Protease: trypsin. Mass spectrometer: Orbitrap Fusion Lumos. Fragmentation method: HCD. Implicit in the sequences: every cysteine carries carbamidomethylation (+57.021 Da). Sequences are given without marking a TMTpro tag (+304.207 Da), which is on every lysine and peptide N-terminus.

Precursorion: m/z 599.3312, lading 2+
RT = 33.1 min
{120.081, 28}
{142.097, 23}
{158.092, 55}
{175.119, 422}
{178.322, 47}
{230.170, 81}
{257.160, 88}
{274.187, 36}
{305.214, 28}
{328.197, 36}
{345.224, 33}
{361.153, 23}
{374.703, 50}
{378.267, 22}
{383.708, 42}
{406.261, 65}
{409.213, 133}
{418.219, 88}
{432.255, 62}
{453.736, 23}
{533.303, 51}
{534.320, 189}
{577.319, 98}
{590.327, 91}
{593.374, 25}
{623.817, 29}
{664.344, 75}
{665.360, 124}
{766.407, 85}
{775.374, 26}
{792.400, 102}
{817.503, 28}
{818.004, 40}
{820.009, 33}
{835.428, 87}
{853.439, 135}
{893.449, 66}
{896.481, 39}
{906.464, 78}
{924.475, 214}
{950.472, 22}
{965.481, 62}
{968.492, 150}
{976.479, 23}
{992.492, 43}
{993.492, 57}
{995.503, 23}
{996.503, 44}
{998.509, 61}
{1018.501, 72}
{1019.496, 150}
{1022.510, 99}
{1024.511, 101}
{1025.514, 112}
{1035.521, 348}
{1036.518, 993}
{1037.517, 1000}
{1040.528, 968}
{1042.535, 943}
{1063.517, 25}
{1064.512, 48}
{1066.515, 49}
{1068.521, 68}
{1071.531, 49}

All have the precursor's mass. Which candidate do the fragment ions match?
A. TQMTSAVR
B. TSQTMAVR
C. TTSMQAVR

A (TQMTSAVR). Counting the matched b and y ions gives 13 for A, 8 for B and 7 for C.

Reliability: 99%
Assigned peaks:
158.092,y1-NH3
175.119,y1
257.160,y2-NH3
274.187,y2
305.214,tag ion
328.197,y3-NH3
345.224,y3
361.153,QMT internal
378.267,a1
406.261,b1
432.255,y4
533.303,y5
534.320,b2
590.327,prec-H2O++
664.344,y6
665.360,b3
766.407,b4
775.374,y7-NH3
792.400,y7
835.428,b5-H2O
853.439,b5
896.481,a6
906.464,b6-H2O
924.475,b6